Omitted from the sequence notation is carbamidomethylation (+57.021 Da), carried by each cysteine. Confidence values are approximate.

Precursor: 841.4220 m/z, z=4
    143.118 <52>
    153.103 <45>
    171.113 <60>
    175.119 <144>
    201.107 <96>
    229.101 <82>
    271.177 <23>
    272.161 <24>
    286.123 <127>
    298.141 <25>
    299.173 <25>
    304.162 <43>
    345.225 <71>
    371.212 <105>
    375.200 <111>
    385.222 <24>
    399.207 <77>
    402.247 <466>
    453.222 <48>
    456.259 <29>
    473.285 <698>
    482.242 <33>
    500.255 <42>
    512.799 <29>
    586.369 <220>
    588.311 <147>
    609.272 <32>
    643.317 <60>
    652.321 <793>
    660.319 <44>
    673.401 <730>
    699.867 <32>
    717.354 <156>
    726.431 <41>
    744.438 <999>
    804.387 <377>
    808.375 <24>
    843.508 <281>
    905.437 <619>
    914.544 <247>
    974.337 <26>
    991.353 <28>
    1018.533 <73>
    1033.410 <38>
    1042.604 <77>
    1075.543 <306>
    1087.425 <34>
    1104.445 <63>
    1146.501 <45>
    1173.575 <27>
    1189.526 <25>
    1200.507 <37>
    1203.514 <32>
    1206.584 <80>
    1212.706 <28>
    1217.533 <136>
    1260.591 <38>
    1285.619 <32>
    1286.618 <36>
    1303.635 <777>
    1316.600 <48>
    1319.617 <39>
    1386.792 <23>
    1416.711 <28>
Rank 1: N[Deamidated]ITSRLMEKEKARDCLIPMGITSENVAER (confidence 0.55); NITSRLMEKEKARDCLIPMGITSENVAER picked at isotope +1 (confidence 0.35)
Species: Homo sapiens
Labelled peaks (first sequence): 175.12 (y1), 304.16 (y2), 375.20 (y3), 588.31 (y5), 717.35 (y6), 804.39 (y7), 905.44 (y8), 453.22 (y8^2), 1075.54 (y10), 1206.58 (y11), 1303.64 (y12), 652.32 (y12^2), 1416.71 (y13), 456.26 (y4-H2O), 1285.62 (y12-H2O), 1286.62 (y12-NH3), 643.32 (y12-H2O^2), 143.12 (int. GI-CO), 171.11 (int. GI), 201.11 (int. PM-CO), 229.10 (int. PM), 272.16 (int. GIT), 286.12 (int. PMG), 399.21 (int. IPMG), 500.26 (int. PMGIT)

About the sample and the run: Derived from Homo sapiens. Fragmentation used: HCD.